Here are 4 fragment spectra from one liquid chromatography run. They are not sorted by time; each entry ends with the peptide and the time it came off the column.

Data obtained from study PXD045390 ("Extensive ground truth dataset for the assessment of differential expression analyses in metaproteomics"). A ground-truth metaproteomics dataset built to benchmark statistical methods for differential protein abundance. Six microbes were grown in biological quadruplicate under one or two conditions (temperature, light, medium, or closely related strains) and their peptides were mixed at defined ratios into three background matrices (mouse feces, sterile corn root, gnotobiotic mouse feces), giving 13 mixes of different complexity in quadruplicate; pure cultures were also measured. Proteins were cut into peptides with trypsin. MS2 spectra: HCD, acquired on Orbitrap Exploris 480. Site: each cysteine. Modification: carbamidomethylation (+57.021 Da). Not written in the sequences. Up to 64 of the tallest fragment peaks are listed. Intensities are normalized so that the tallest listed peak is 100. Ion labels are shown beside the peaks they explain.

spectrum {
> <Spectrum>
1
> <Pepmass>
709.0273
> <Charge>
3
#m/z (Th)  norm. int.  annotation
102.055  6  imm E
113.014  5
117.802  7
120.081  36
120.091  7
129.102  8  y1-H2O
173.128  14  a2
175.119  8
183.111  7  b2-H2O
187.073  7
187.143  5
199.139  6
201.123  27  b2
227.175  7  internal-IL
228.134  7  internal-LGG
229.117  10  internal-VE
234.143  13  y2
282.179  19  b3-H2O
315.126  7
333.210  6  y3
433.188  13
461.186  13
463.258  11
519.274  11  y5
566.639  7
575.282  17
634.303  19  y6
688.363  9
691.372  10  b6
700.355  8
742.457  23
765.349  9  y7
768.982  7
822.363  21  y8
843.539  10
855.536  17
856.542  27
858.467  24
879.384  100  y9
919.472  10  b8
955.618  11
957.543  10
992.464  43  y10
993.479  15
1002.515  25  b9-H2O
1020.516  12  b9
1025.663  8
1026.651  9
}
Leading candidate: VTVVEYLDTILGGMDGEVSK (99%)
Elution time: 130.9 minutes

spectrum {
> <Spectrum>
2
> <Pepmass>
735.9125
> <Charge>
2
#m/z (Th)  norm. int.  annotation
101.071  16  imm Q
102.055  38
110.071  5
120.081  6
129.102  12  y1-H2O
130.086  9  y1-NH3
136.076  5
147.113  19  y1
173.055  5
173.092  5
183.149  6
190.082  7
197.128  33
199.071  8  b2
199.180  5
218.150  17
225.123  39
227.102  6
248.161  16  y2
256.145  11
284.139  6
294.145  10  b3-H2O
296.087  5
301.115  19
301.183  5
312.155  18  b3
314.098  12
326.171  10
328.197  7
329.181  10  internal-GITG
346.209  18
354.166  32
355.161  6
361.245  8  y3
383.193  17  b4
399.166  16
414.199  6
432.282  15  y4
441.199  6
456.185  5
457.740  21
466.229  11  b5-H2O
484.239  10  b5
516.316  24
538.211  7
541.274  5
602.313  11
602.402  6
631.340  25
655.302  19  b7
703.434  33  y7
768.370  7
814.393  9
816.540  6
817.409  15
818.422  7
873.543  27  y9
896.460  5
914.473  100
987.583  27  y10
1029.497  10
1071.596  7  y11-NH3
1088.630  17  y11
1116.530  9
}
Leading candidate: [Gln->pyro-Glu]-QSIATNGITGIALTK (99%)
Apparently also in the isolation window: DGQLLYTYLHLAPDPEQTK (3+, m/z 734.71): b2 173.06, b3 301.12, b4 414.20, y5 602.31, y7 814.39
Elution time: 115.6 minutes

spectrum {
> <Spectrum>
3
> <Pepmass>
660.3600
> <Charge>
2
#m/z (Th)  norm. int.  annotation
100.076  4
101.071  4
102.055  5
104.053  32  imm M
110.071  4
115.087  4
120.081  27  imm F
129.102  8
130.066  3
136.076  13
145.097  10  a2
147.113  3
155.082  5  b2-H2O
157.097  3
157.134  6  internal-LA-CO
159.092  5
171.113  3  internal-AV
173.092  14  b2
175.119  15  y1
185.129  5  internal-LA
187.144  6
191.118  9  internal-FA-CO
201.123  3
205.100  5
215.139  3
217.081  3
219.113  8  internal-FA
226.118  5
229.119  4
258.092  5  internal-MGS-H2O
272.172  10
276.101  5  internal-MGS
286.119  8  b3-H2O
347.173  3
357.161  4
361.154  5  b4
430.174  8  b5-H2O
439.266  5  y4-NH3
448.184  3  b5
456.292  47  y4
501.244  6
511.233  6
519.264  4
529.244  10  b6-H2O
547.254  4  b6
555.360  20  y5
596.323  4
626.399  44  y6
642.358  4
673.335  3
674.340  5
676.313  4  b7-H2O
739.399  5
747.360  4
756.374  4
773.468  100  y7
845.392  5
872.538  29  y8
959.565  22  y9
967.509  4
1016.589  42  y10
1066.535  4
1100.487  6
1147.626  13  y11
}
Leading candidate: ATMGSVFAVPLAR (99%)
Elution time: 101.7 minutes

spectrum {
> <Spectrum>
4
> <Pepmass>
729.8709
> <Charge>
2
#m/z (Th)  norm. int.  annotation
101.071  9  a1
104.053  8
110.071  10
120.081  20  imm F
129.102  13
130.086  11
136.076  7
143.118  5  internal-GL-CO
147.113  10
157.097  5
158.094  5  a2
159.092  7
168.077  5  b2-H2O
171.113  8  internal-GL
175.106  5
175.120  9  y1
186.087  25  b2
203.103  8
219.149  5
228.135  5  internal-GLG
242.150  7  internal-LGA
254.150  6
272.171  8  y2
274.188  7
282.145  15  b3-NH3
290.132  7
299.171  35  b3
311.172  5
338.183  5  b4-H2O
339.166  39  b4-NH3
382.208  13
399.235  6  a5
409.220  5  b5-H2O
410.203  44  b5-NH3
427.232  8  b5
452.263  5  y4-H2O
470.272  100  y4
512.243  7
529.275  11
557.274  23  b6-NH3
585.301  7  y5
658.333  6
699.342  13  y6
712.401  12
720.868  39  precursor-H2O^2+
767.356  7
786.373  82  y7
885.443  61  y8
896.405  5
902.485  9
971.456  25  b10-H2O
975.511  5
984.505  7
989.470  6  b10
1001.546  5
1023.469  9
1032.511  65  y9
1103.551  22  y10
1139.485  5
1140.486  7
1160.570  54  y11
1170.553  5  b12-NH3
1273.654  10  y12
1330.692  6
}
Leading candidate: QGLGAFVSNDPTPR (99%)
Elution time: 75.6 minutes